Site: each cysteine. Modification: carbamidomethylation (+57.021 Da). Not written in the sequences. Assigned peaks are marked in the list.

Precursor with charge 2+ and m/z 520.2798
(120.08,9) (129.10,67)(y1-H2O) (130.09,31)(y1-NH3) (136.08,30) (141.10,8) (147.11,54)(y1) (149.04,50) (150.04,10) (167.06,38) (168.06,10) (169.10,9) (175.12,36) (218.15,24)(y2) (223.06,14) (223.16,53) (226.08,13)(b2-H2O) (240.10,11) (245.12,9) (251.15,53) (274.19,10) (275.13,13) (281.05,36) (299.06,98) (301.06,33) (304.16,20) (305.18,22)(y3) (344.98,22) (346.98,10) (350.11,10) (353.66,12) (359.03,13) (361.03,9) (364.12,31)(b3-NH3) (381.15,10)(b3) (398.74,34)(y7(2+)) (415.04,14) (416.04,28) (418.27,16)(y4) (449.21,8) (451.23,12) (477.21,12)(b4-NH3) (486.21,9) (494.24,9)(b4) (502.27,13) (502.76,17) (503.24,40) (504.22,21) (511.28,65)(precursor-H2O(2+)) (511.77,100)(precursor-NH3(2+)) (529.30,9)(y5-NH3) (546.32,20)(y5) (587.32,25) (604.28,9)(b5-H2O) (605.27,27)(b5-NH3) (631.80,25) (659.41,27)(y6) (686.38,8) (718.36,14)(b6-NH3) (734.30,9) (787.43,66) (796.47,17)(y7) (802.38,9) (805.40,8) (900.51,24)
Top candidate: QDHLQLSAK (almost certain, 99%)
Mods: none; Elemental formula: C44H74N14O15; Theoretical neutral mass: 1038.5458 Da; Error: -0.7 ppm; Share of listed intensity explained: 39%; Bond coverage: 7 of 8; Organism: Dicentrarchus labrax; Neutral mass: 1038.545 Da; Cleavage: one end was not made by the enzyme

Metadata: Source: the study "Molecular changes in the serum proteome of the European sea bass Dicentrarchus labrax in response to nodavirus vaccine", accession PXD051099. The sample comes from Dicentrarchus labrax. Sample details: material: blood serum. Proteolytic enzyme: trypsin. Spectrometer: Orbitrap Exploris 480.